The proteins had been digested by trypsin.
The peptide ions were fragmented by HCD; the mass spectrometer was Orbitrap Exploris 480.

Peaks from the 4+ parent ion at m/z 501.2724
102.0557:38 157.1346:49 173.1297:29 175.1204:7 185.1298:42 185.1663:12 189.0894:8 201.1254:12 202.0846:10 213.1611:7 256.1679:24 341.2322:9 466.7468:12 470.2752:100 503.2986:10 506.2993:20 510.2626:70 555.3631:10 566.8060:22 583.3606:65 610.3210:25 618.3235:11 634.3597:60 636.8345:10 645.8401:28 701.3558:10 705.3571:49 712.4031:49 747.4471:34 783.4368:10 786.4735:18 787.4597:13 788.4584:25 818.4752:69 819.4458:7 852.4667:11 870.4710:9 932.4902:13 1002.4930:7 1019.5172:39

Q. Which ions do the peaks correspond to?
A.
* 175.12 = y1
* 503.30 = y4
* 618.32 = y5
* 705.36 = y6
* 932.49 = y8
* 466.75 = y8(2+)
* 1019.52 = y9
* 510.26 = y9(2+)
* 566.81 = y10(2+)
* 610.32 = y11(2+)
* 645.84 = y12(2+)
* 341.23 = b3
* 470.28 = b4
* 583.36 = b5
* 712.40 = b6
* 783.44 = b7
* 870.47 = b8
* 1002.49 = y9-NH3
* 636.83 = y12-H2O(2+)
* 701.36 = y13-H2O(2+)
* 852.47 = b8-H2O
* 555.36 = a5
* 173.13 = SI-CO internal
* 201.13 = SI internal
* 202.08 = SN internal
* 102.06 = imm(E)

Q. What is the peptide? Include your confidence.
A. RLAEIEASISNLSDEKAR
Conf.: 99%
Likely interfering peptide: ALALGAPYVK [z=2] - b2 185.13, b3 256.17, y4 506.30, y6 634.36, y7 747.45